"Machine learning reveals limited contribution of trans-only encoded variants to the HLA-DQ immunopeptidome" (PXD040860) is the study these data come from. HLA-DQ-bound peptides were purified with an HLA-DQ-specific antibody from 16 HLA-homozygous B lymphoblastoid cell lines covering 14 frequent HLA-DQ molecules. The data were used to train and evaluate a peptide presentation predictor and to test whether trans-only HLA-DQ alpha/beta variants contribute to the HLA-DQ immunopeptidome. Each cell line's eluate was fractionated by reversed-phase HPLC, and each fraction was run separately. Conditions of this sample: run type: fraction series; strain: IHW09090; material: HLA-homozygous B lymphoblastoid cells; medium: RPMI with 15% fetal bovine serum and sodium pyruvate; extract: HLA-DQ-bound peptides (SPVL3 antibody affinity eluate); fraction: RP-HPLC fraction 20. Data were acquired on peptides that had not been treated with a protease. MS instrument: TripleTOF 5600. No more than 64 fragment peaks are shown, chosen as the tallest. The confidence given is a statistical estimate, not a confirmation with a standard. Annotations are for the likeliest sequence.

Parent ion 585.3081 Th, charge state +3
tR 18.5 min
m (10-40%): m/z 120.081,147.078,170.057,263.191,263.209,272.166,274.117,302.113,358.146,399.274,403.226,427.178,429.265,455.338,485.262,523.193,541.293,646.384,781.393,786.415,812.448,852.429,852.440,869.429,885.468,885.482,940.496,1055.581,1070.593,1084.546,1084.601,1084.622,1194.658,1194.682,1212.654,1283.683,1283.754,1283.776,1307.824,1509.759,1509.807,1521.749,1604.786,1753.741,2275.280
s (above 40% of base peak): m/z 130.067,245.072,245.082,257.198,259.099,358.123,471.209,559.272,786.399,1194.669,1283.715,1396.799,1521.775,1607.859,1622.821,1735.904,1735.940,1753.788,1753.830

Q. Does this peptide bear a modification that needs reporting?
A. Yes. Reportable: acetylation on the N-terminus.

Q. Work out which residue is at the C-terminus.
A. Leucine or isoleucine, symbol L/I.

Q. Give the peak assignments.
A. 559.272 (y6), 786.415 (y8), 885.482 (y9), 1212.654 (y12), 1283.715 (y13), 1396.799 (y14), 358.123 (b3), 471.209 (b4), 869.429 (b8), 1521.775 (b15), 1622.821 (b16), 1194.658 (y12-H2O), 1604.786 (b16-H2O)

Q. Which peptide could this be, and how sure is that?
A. [Acetyl]-ADEIAKAQVARPGGDTI [confident]